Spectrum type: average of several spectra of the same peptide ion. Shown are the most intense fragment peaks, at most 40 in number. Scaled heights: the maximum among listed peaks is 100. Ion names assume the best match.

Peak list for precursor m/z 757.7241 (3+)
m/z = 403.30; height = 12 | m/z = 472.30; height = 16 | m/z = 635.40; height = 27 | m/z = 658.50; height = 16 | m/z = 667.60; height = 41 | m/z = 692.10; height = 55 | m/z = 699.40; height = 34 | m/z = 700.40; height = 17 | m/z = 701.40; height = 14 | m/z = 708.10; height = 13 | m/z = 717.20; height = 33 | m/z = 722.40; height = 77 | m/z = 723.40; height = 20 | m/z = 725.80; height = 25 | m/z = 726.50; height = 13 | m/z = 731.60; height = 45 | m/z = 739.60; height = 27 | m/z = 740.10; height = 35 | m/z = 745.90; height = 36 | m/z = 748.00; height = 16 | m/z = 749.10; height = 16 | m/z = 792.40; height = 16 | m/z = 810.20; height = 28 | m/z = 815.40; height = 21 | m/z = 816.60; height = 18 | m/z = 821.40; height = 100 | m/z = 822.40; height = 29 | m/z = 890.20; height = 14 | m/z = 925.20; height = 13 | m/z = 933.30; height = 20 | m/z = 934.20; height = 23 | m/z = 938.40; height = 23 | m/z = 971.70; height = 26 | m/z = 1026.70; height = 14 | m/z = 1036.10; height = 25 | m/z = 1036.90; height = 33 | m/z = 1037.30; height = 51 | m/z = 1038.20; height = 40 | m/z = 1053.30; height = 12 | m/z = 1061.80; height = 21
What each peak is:
472.30,y4
635.40,y5 +Y
722.40,y6 +S
821.40,y7 +V
667.60,y12(2+)
731.60,y13(2+) +K
890.20,y16(2+) +M[Oxidation]GL
971.70,y17(2+) +Y
1036.10,y18(2+) +E
938.40,b8
725.80,b13(2+)
658.50,y12-H2O(2+)
792.40,b7-H2O
810.20,b7 or b15-H2O(2+)
723.40,y6 M+1
822.40,y7 M+1
Shortlist:
#1 SLEYM[Oxidation]GLKPNTSIVSYPIDK, very strong
Molecular formula: C102H163N23O33S
Calculated mass: 2270.1504 Da
Share of listed intensity explained: 47%
Backbone bonds with an ion: 9 of 19
Species: Schizosaccharomyces pombe
Order not fixed by the main ion series: S1-L2, M5-L7, P9-I13, P17-K20

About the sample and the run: The biological source of the sample is Schizosaccharomyces pombe. Precursors were fragmented using CID. Fragment tolerance: 0.5 m/z.